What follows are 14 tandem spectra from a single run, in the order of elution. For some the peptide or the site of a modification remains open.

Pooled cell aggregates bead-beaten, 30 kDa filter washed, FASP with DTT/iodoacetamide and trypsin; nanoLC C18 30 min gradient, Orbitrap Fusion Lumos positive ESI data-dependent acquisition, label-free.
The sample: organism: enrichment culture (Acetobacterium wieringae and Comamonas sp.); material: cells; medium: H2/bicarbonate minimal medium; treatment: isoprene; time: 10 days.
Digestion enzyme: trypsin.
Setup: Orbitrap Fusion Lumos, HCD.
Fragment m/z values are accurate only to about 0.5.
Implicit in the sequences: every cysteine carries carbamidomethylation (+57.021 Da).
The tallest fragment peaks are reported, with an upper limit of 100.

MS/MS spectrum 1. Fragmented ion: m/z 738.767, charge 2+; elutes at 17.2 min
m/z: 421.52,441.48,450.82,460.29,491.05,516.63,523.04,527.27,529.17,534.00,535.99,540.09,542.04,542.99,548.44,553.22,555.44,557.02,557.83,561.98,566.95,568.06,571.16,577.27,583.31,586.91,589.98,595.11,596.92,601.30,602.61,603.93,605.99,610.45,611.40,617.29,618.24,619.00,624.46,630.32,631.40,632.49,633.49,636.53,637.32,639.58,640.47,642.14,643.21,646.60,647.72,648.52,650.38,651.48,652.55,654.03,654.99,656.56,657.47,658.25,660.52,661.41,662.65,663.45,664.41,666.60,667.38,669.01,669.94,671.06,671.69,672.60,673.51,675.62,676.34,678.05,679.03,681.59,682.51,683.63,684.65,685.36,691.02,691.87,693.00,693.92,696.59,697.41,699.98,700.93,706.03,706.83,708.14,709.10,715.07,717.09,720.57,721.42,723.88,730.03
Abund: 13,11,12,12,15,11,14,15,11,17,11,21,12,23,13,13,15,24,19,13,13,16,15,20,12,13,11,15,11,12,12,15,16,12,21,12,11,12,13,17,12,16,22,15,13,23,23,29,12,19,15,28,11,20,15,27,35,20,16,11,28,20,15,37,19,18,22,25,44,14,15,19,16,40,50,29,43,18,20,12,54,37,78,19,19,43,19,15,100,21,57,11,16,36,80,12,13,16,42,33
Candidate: unassigned
Neutral mass: 1475.519 Da

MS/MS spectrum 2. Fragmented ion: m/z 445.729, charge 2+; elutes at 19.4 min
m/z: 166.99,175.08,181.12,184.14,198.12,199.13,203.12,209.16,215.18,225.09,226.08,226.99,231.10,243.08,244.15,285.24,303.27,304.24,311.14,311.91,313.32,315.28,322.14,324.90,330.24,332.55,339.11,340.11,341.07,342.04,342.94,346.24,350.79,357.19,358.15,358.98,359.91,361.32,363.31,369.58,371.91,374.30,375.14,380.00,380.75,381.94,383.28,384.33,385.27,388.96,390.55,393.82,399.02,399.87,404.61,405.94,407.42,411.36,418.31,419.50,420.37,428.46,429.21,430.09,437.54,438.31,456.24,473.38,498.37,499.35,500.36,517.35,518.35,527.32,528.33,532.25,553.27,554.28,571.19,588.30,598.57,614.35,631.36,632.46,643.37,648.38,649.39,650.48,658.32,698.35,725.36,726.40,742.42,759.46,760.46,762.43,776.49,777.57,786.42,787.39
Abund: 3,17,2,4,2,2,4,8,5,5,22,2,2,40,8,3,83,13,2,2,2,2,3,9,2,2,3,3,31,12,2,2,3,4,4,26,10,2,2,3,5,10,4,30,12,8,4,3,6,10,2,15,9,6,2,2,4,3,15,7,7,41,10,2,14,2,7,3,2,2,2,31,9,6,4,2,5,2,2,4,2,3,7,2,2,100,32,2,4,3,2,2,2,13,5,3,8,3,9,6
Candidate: NQMVDKR
How sure: 95%
Alternative assignments: none close
Modified residues: none
Bonds covered: 6 of 6
Neutral mass: 889.443 Da
What each peak is: y1 at 175.08, a2 at 215.18, b2-H2O at 225.09, b2-NH3 at 226.08, b2 at 243.08, y2-H2O at 285.24, y2 at 303.27, y5²⁺ at 324.90, a3 at 346.24, b3-NH3 at 357.19, b3 at 374.30, y6²⁺ at 388.96, y3 at 418.31, b4-NH3 at 456.24, y4-H2O at 499.35, y4 at 517.35, y4 isotope at 518.35, b5 at 588.30, y5-NH3 at 631.36, y5-NH3 isotope at 632.46, y5 at 648.38, y5 isotope at 649.39, b6-H2O at 698.35, y6-NH3 at 759.46, y6-NH3 isotope at 760.46, y6 at 776.49, y6 isotope at 777.57

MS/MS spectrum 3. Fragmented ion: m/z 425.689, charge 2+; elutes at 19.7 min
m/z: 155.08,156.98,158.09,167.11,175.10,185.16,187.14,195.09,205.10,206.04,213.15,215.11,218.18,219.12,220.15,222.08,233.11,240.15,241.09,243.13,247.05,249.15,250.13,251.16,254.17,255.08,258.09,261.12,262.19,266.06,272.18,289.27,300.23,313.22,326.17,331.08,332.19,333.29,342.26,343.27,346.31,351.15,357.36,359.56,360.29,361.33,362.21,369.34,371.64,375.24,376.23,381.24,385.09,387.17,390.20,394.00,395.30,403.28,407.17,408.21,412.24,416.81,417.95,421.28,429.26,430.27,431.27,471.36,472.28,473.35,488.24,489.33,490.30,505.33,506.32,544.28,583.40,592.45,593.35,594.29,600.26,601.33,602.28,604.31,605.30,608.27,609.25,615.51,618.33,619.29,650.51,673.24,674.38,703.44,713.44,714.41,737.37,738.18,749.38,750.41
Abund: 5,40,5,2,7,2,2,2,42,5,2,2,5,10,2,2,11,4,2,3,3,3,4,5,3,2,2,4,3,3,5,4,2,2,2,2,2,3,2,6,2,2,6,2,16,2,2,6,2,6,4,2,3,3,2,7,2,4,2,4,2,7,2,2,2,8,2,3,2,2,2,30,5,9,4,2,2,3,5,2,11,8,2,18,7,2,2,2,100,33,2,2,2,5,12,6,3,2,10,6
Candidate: TMEEANR
How sure: 95%
Alternative assignments: none close
Modified residues: none
Bonds covered: 6 of 6
Neutral mass: 849.363 Da
What each peak is: y1 at 175.10, a2 at 205.10, b2-H2O at 215.11, b2 at 233.11, y2-NH3 at 272.18, y2 at 289.27, y3-H2O at 342.26, y3 at 360.29, y3 isotope at 361.33, y4 at 489.33, y4 isotope at 490.30, b5-H2O at 544.28, y5-H2O at 600.26, y5 at 618.33, y5 isotope at 619.29, y6 at 749.38, y6 isotope at 750.41

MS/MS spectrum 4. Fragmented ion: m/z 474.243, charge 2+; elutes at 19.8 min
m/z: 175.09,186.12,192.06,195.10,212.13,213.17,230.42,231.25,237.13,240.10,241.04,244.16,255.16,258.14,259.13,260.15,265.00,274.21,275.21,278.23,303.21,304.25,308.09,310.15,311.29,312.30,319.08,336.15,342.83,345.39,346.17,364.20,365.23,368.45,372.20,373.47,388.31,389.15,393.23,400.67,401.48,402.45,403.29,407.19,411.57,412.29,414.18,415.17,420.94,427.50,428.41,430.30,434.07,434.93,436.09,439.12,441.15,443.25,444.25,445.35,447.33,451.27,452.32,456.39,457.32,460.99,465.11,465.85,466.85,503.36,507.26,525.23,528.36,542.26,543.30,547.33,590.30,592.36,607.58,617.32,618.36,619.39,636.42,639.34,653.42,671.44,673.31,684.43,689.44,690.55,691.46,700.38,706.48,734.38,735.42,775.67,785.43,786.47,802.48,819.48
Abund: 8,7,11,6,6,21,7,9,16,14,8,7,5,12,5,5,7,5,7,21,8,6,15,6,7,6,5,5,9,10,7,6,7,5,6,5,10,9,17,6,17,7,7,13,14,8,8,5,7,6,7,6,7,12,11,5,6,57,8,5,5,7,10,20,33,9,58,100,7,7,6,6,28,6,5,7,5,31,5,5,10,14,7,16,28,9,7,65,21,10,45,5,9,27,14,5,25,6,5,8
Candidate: no peptide assigned
Neutral mass: 946.471 Da

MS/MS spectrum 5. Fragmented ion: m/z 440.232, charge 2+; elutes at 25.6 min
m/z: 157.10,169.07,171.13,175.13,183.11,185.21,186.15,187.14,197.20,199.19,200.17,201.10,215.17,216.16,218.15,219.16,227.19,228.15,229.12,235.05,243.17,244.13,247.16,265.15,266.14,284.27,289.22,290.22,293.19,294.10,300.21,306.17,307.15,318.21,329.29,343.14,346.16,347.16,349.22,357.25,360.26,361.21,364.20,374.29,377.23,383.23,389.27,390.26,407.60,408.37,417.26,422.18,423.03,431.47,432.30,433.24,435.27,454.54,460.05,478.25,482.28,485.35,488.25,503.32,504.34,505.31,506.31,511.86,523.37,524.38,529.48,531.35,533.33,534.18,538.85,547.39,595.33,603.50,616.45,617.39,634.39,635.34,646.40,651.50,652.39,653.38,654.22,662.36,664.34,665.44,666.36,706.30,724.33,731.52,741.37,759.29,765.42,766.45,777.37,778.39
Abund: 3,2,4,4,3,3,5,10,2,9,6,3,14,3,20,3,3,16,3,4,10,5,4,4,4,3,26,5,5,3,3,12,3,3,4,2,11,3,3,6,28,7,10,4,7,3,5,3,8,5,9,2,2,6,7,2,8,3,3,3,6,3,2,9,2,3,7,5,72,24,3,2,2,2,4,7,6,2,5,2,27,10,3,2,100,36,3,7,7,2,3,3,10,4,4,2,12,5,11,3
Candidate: GGLEYAAAK
How sure: 98%
Alternative assignments: none close
Modified residues: none
Bonds covered: 6 of 8
Neutral mass: 878.449 Da
What each peak is: y2 at 218.15, b3 at 228.15, y3 at 289.22, b4 at 357.25, y4 at 360.26, y4 isotope at 361.21, y5-NH3 at 506.31, y5 at 523.37, y5 isotope at 524.38, y6-H2O or a7 at 634.39, y6 at 652.39, y6 isotope at 653.38, b7 at 662.36, y7 at 765.42, y7 isotope at 766.45

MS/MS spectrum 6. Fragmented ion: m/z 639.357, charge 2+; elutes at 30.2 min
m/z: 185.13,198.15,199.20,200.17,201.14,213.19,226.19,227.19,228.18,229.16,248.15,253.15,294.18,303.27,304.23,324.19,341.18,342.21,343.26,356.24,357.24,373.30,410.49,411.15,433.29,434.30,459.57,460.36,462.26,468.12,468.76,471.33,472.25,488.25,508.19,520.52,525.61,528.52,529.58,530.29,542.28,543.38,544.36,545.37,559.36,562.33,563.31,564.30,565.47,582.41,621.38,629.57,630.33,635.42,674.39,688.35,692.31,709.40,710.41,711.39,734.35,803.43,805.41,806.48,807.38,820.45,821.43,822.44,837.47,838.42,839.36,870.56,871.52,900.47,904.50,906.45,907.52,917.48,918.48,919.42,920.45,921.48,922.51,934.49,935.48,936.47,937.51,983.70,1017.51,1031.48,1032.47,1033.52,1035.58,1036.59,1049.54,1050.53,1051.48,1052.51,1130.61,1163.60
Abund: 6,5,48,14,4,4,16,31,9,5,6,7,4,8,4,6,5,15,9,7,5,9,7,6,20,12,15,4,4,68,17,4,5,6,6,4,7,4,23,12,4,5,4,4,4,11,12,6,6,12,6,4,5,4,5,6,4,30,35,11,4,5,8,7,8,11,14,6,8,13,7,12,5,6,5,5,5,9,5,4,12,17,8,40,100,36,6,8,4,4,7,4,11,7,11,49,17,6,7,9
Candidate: LIQRSHAEPAR
How sure: 70%
Alternative assignments: none close
Neutral mass: 1276.699 Da
What each peak is: a2 at 199.20, b2 at 227.19, b8²⁺ at 468.12, y4 at 472.25, y8-NH3 at 906.45, b8-H2O at 917.48, b8 at 935.48, b8 isotope at 936.47, b9 at 1032.47

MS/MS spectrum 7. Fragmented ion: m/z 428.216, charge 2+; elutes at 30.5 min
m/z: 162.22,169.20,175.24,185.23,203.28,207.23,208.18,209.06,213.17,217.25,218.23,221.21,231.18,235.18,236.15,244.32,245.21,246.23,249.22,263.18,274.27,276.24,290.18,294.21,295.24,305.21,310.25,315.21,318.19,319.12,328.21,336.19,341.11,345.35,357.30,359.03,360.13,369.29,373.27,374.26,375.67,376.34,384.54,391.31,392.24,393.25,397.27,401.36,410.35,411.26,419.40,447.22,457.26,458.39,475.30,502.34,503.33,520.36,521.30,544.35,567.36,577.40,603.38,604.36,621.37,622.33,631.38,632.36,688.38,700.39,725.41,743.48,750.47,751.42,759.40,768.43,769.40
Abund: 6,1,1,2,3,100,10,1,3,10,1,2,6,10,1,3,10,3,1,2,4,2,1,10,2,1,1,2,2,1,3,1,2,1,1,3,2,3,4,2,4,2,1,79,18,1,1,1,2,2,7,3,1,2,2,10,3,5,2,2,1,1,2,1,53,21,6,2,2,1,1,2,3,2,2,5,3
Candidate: SFTEPFK
How sure: 90%
Alternative assignments: none close
Modified residues: none
Bonds covered: 5 of 6
Neutral mass: 854.417 Da
What each peak is: a2 at 207.23, b2-H2O at 217.25, b2 at 235.18, y2 at 294.21, b3-H2O at 318.19, y3-H2O at 373.27, y3 at 391.31, y3 isotope at 392.24, precursor-H2O²⁺ at 419.40, b4-H2O at 447.22, y4-H2O at 502.34, y4 at 520.36, y4 isotope at 521.30, y5 at 621.37, y5 isotope at 622.33, y6-H2O at 750.47, y6 at 768.43, y6 isotope at 769.40

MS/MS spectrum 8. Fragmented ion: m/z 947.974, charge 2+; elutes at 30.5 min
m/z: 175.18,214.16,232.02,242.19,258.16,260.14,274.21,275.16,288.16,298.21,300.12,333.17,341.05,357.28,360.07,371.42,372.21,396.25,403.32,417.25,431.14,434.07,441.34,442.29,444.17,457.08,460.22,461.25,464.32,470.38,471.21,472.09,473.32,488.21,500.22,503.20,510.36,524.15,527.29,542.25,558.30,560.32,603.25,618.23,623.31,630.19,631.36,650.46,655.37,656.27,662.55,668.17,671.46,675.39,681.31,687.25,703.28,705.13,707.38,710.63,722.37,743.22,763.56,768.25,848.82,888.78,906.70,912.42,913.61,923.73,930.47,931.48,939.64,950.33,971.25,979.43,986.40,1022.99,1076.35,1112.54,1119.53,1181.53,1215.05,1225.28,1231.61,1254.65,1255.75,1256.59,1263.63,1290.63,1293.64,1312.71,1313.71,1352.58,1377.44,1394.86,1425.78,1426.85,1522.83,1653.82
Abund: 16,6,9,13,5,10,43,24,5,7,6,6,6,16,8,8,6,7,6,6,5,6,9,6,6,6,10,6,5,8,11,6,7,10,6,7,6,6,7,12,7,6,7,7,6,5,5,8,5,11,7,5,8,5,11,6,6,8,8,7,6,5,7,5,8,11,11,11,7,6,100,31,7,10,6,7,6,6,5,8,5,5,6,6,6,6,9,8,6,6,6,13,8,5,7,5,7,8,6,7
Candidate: LQDILSNDQYSDDKIK
How sure: 90%
Alternative assignments: none close
Modified residues: none
Bonds covered: 7 of 15
Neutral mass: 1893.933 Da
What each peak is: a2 at 214.16, b2 at 242.19, y2 at 260.14, b3 at 357.28, y3-NH3 at 371.42, b4 at 470.38, y4 at 503.20, y5 at 618.23, y11 at 1312.71, y11 isotope at 1313.71, y12 at 1425.78, y14 at 1653.82

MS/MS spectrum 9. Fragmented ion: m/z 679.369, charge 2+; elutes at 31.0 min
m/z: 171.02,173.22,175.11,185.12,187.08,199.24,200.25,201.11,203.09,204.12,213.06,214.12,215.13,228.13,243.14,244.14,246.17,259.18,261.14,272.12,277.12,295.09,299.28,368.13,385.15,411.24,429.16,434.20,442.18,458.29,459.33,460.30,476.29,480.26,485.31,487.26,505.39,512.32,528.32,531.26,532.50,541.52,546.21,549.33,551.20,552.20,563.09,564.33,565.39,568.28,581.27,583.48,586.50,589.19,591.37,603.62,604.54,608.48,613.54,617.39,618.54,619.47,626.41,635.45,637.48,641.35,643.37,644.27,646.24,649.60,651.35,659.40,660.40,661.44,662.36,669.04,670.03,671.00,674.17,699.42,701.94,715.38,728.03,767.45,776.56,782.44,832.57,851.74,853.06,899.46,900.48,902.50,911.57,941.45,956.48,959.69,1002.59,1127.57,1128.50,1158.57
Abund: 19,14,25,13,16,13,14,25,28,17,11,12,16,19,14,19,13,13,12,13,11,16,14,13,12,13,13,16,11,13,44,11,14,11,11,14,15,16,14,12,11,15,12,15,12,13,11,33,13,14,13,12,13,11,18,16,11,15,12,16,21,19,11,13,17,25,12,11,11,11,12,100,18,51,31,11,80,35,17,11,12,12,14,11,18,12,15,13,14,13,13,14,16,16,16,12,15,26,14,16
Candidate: no peptide assigned
Neutral mass: 1356.723 Da

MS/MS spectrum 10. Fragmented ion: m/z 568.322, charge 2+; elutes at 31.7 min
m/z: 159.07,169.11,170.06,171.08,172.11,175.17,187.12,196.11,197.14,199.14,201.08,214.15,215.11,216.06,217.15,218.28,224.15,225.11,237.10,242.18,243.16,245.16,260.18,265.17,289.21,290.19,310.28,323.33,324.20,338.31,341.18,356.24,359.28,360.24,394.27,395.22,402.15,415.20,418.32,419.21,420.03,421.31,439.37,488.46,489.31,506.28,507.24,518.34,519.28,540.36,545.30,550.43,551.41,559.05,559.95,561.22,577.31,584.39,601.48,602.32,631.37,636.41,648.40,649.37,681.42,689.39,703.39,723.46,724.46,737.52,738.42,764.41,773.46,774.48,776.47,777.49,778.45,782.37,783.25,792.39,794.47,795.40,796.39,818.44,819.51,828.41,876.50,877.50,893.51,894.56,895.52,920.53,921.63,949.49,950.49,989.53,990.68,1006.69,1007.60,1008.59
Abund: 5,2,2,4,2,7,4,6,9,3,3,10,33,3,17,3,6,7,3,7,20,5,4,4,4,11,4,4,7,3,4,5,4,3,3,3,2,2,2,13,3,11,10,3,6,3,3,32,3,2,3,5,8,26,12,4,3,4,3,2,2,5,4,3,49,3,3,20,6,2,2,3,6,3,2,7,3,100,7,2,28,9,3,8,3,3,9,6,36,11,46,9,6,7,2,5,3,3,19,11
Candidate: KSFGDLEVLK
How sure: 90%
Alternative assignments: KSFGDLEVIK (prob. 5%)
Modified residues: none
Bonds covered: 7 of 9
Neutral mass: 1134.629 Da
What each peak is (first sequence): b2-NH3 at 199.14, y2-NH3 at 243.16, y2 at 260.18, y3 at 359.28, y4 at 488.46, b5-NH3 at 518.34, b5-NH3 isotope at 519.28, y5 at 601.48, b6-NH3 at 631.37, b6 at 648.40, y7 at 773.46, y7 isotope at 774.48, b7 at 777.49, b7 isotope at 778.45, b8 at 876.50, b8 isotope at 877.50, y8 at 920.53, y8 isotope at 921.63, y9 at 1007.60, y9 isotope at 1008.59

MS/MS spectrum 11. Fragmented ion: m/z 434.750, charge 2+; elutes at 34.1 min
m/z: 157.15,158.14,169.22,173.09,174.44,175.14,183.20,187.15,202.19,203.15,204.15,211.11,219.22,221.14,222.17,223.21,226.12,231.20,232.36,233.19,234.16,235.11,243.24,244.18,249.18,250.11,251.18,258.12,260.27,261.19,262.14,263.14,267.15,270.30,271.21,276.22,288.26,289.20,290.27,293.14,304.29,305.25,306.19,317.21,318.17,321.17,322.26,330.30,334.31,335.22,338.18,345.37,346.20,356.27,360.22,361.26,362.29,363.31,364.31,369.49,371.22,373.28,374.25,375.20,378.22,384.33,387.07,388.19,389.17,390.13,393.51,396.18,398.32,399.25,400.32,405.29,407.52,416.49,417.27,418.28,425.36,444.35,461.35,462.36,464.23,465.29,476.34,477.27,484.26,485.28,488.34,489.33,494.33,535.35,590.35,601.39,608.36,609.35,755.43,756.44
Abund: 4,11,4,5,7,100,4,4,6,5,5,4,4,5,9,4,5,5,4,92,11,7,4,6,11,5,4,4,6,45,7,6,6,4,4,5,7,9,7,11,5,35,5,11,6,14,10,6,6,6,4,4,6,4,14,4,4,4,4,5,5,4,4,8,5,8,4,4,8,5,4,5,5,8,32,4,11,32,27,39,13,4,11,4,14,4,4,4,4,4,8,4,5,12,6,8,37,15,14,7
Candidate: LFFTVNK
How sure: 70%
Alternative assignments: none close
Neutral mass: 867.485 Da
What each peak is: y4-H2O²⁺ at 222.17, a2 at 233.19, y2 or b2 at 261.19, y3 at 360.22, y3 isotope at 361.26, y4 at 461.35, y4 isotope at 462.36, y5 at 608.36, y5 isotope at 609.35, y6 at 755.43, y6 isotope at 756.44

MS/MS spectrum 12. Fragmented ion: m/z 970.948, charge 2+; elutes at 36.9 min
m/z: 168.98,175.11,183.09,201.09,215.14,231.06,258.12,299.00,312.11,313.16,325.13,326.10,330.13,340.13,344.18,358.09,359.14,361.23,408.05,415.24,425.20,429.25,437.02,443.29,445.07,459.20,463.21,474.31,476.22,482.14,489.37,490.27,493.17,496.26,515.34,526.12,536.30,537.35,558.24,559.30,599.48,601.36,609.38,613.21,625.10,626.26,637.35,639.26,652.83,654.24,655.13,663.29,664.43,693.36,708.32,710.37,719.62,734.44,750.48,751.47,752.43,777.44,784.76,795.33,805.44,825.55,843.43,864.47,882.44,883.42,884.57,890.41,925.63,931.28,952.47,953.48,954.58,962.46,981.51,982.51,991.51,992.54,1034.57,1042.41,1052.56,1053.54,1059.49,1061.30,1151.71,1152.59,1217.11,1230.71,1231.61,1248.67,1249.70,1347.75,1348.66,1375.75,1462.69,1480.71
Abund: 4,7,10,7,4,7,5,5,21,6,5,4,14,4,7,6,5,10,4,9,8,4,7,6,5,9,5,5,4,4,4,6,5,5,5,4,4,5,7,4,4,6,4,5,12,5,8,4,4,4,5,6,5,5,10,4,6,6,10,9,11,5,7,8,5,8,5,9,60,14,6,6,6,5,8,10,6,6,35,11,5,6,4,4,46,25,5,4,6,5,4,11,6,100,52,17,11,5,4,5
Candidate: unidentified
Neutral mass: 1939.881 Da

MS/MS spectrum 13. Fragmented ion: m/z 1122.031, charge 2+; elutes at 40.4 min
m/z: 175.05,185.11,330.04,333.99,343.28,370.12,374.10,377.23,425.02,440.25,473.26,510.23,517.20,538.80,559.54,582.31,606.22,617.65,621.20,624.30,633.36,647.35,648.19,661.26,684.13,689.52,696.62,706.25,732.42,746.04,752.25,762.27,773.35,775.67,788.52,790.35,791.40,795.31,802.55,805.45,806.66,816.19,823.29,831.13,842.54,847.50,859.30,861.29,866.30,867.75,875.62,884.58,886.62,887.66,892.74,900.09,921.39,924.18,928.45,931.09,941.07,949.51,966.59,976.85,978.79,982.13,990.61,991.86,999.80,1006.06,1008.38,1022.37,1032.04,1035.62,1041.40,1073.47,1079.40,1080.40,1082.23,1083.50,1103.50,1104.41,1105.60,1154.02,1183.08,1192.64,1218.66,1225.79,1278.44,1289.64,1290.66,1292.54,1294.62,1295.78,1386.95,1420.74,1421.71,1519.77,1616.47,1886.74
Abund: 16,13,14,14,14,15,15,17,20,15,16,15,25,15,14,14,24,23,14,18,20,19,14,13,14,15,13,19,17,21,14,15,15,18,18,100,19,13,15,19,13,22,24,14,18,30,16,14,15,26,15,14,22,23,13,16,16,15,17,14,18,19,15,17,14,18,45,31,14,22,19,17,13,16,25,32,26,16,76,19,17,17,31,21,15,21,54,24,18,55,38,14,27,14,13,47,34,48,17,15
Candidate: FTQESMVMAIDSIPSTMQAR
How sure: 99%
Alternative assignments: none close
Modified residues: none
Bonds covered: 11 of 19
Neutral mass: 2242.047 Da
What each peak is: y1 at 175.05, y3 at 374.10, b3 at 377.23, y5 at 606.22, b6-H2O at 706.25, y7-NH3 at 773.35, y7 at 790.35, y7 isotope at 791.40, a7 at 795.31, b7-H2O at 805.45, b7 at 823.29, y9 at 990.61, b9-NH3 at 1008.38, y10 at 1105.60, y11 at 1218.66, y12 at 1289.64, y12 isotope at 1290.66, y13 at 1420.74, y13 isotope at 1421.71, y14 at 1519.77

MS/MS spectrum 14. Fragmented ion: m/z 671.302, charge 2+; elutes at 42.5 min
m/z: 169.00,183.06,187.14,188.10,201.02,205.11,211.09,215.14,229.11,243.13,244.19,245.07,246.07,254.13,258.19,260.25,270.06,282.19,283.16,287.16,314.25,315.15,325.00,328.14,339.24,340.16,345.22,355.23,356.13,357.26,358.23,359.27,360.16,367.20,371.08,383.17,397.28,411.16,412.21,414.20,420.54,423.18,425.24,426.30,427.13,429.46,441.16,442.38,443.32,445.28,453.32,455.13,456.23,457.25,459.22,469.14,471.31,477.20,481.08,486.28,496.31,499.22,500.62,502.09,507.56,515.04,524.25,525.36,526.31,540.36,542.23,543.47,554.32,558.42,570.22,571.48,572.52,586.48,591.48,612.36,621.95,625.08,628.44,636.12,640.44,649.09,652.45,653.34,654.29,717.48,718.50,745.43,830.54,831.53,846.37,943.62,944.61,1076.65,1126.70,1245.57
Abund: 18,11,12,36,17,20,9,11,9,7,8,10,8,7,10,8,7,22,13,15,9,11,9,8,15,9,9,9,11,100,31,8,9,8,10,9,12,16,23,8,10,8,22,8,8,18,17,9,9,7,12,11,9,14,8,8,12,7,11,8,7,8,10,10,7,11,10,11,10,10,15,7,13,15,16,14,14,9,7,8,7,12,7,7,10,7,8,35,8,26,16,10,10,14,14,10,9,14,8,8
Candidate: unassigned
Neutral mass: 1340.589 Da